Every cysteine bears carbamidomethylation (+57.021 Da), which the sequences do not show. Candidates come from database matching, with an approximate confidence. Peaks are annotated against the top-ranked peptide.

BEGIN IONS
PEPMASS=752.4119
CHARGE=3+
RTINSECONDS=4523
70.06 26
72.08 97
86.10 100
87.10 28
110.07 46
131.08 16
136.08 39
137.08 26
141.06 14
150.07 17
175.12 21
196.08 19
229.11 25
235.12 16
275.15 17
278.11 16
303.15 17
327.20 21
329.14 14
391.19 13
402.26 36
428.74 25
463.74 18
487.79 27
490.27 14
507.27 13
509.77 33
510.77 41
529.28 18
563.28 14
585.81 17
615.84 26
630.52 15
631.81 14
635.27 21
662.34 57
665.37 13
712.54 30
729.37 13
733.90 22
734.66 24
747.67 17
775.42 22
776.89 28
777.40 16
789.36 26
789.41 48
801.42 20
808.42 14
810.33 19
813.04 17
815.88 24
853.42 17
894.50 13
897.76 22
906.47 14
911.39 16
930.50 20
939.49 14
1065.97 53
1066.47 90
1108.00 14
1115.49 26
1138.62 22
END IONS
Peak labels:
- y1+, 175.12
- y7+, 789.41
- y8++, 463.74
- y10+, 1138.62
- b9++, 509.77
- b11++, 615.84
- b12++, 665.37
- b13++, 733.90
- b16-H2O++, 894.50
- imm P, 70.06
- imm V, 72.08
- imm L/I, 86.10
- imm H, 110.07
Match: DRPPVEINPVIVHPLEFAGR (confidence 90%)
PTMs: none | Monoisotopic mass: 2254.2222 Da | Matched intensity: 29% | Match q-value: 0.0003 | Protein match: Putative Xaa-Pro aminopeptidase P (L484_009039, W9RAY7) | Protein positions: 149-168 | Neutral mass: 2254.214 Da

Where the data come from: The sample originates from Morus alba. The protease used was trypsin. The mass spectrometer used was 6550 iFunnel Q-TOF LC/MS, with CID as the fragmentation method.